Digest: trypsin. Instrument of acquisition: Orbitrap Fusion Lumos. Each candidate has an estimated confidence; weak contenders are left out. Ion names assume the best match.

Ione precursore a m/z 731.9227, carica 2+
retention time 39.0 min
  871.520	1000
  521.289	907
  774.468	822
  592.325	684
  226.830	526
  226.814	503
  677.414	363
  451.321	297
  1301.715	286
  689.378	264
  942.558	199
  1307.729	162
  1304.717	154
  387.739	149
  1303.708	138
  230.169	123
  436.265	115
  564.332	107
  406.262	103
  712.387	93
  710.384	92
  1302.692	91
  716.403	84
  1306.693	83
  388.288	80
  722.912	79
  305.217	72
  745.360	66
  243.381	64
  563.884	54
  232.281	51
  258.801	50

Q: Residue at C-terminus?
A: K, that is, lysine.

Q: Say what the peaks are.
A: 451.321 y_1 +K(tmtpro); 677.414 y_3 +PE; 774.468 y_4 +P; 387.739 y_4²⁺; 871.520 y_5 +P; 436.265 y_5²⁺; 942.558 y_6 +A; 406.262 b_1 +(tmtpro)-T; 521.289 b_2 +D; 592.325 b_3 +A; 689.378 b_4 +P; 564.332 a_3; 722.912 prec-H2O²⁺; 305.217 cleaved tag

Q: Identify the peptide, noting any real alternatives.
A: (tmtpro)-TDAPPPEK(tmtpro)
Chance of being right: 0.99

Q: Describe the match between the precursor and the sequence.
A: Against the calculated m/z of 731.9235, the error is -1.1 ppm.